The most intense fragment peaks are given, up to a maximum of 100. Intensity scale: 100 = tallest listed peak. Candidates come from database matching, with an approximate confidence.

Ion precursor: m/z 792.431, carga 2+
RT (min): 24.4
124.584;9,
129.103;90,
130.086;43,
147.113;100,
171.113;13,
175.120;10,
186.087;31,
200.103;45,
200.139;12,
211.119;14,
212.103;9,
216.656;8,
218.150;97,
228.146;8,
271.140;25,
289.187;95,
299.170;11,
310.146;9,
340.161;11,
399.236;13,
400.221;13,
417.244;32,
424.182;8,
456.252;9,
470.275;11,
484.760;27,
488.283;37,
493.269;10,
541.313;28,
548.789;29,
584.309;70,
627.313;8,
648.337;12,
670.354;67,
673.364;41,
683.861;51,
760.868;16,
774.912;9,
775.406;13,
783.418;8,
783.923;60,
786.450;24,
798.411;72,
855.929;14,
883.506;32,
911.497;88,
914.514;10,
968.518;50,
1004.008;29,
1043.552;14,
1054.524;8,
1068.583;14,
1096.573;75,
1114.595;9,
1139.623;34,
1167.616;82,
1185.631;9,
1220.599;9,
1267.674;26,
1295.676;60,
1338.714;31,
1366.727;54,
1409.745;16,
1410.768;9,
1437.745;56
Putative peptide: ARELAEQLGQAQAAK, secure
Modifications: none | Molecular formula: C66H114N22O23 | Calculated monoisotopic mass: 1582.8427 Da | Explained intensity: 91% | Protein: Clp-family ATP-binding protease (FRAAL4431, Q0RHF5) | Location: 140-154 | Observed mass: 1582.847 Da | Order taken from the database: A1-R2, E3-L4
Explained peaks: 147.113 y1 | 218.150 y2 | 289.187 y3 | 129.103 y1-H2O | 911.497 b8 | 1167.616 b11 | 1096.573 b10 | 798.411 b7 | 584.309 b11²⁺ | 670.354 b6 | 783.923 precursor-NH3²⁺ | 1295.676 b12 | 1437.745 b14 | 1366.727 b13 | 683.861 b13²⁺ | 968.518 b9 | 200.103 internal-QA | 130.086 y1-NH3 | 673.364 y7 | 488.283 y5 | 1139.623 a11 | 883.506 a8 | 417.244 y4 | 186.087 internal-GQ | 1338.714 y13-H2O | 548.789 b10²⁺ | 541.313 b5 | 484.760 b9²⁺ | 1267.674 a12 | 271.140 internal-AQA | 786.450 y8 | 1409.745 a14 | 211.119 b2-NH3 | 1068.583 a10 | 1043.552 y10 | 399.236 y4-H2O | 400.221 y4-NH3 | 171.113 internal-LG | 648.337 b12²⁺ | 200.139 y2-H2O | 470.275 b4 | 340.161 b3-NH3 | 299.170 internal-QLG | 914.514 y9 | 1114.595 y11 | 456.252 b8²⁺ | 228.146 b2 | 783.418 precursor-H2O²⁺

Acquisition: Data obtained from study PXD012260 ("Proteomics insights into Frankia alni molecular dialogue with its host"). The sample was sourced from Frankia alni ACN14a. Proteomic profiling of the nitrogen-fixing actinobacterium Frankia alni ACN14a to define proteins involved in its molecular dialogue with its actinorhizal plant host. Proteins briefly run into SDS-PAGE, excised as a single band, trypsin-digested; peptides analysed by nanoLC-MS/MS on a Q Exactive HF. Conditions of this sample: strain: ACN14a. Proteins were proteolysed with trypsin.